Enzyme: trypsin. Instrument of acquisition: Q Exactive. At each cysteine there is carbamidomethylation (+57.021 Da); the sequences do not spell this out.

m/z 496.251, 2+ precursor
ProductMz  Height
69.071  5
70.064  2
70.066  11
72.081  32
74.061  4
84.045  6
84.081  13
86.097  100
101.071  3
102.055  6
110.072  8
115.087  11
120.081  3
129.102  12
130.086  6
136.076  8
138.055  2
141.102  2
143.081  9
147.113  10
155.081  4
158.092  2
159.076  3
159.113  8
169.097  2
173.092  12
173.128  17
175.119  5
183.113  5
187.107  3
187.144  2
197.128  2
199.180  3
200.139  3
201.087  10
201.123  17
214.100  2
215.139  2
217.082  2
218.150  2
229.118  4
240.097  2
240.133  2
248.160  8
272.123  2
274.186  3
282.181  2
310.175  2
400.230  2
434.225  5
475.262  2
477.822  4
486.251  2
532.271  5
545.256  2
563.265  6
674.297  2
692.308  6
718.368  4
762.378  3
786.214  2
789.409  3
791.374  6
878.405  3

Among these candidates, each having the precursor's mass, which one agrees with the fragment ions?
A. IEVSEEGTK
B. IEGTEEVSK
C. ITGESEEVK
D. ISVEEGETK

D.

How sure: almost certain, 99%
Peak annotations: 147.113 [y_1] | 248.160 [y_2] | 434.225 [y_4] | 563.265 [y_5] | 692.308 [y_6] | 791.374 [y_7] | 878.405 [y_8] | 201.123 [b_2] | 129.102 [y_1-H2O] | 130.086 [y_1-NH3] | 545.256 [y_5-H2O] | 674.297 [y_6-H2O] | 183.113 [b_2-H2O] | 282.181 [b_3-H2O] | 173.128 [a_2] | 159.113 [internal-SV-CO] | 169.097 [internal-SV-H2O] | 187.107 [internal-SV] | 229.118 [internal-VE] | 72.081 [V immonium] | 74.061 [T immonium] | 84.045 [E-H2O immonium] | 84.081 [K-NH3 immonium] | 86.097 [L/I immonium] | 102.055 [E immonium]